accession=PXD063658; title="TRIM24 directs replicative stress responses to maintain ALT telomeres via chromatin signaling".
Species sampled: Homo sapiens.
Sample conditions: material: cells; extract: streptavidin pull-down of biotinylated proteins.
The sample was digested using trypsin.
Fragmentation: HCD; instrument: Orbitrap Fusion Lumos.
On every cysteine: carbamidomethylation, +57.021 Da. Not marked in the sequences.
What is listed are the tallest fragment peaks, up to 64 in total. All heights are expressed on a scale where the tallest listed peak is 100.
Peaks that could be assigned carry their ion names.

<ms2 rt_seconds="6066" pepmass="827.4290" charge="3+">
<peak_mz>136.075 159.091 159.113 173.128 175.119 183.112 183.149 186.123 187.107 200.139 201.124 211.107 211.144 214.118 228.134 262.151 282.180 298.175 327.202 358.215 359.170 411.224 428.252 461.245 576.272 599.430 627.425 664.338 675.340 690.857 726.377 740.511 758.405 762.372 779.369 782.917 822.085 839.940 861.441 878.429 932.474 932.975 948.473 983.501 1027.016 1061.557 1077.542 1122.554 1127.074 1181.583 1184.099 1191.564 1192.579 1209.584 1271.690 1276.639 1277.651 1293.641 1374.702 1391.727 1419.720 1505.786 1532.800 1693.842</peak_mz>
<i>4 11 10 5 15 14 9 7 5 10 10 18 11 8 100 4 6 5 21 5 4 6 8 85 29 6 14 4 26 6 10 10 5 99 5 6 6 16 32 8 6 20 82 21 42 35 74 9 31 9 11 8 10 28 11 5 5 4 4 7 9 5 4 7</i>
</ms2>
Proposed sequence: no reliable match
Precursor neutral mass: 2479.265 Da